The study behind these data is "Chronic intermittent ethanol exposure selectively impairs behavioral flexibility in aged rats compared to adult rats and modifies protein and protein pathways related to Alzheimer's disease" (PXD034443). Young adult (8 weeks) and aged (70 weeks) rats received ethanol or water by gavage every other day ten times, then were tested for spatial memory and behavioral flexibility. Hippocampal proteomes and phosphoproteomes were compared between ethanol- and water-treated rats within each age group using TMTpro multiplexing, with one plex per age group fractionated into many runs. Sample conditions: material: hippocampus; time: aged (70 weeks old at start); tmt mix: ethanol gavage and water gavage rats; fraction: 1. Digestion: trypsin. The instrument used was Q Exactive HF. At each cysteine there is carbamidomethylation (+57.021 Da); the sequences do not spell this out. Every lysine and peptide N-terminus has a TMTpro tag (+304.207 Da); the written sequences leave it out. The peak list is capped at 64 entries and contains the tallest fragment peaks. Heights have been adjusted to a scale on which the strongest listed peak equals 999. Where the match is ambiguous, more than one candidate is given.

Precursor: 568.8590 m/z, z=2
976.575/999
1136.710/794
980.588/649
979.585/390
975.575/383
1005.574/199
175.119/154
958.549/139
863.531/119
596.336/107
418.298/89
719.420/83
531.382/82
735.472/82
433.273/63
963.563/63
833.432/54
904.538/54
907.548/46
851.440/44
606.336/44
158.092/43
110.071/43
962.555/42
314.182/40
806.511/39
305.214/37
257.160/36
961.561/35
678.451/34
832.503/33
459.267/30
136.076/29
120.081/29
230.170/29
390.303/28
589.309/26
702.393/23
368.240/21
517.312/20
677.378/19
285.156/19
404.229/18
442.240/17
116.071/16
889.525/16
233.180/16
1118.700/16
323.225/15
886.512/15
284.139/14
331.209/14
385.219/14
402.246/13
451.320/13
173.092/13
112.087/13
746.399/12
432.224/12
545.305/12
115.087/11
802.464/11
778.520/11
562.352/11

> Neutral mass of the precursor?
That works out to 1135.703 Da: (m/z − 1.00728) × 2.

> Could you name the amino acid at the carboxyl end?
It is arginine (R).

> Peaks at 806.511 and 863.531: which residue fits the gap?
The gap is 57.020, which matches glycine (G), residue mass 57.021.

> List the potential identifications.
LLFGAGVR
Confidence: 0.99

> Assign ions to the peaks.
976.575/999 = ?
1136.710/794 = parent
980.588/649 = ?
979.585/390 = ?
975.575/383 = ?
1005.574/199 = ?
175.119/154 = y1
958.549/139 = ?
863.531/119 = b6
596.336/107 = ?
418.298/89 = b1
719.420/83 = y7
531.382/82 = b2
735.472/82 = b4
433.273/63 = ?
963.563/63 = ?
833.432/54 = ?
904.538/54 = ?
907.548/46 = ?
851.440/44 = ?
606.336/44 = y6
158.092/43 = y1-17
110.071/43 = ?
962.555/42 = ?
314.182/40 = y3-17
806.511/39 = b5
305.214/37 = intact tag
257.160/36 = y2-17
961.561/35 = ?
678.451/34 = b3
832.503/33 = ?
459.267/30 = y5
136.076/29 = ?
120.081/29 = immonium F
230.170/29 = ?
390.303/28 = a1
589.309/26 = y6-17
702.393/23 = y7-17
368.240/21 = ?
517.312/20 = ?
677.378/19 = ?
285.156/19 = ?
404.229/18 = ?
442.240/17 = y5-17
116.071/16 = ?
889.525/16 = ?
233.180/16 = ?
1118.700/16 = ?
323.225/15 = ?
886.512/15 = ?
284.139/14 = ?
331.209/14 = y3
385.219/14 = y4-17
402.246/13 = y4
451.320/13 = ?
173.092/13 = ?
112.087/13 = immonium R-17
746.399/12 = ?
432.224/12 = ?
545.305/12 = ?
115.087/11 = ?
802.464/11 = ?
778.520/11 = ?
562.352/11 = ?

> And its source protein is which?
Pre-rRNA-processing protein TSR2 homolog (Tsr2, A0A8I5ZLR7), residues 11 to 18; number of other genes with the same peptide: 1.

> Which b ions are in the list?
b1, b2, b3, b4, b5 and b6.

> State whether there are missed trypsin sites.
Zero missed sites.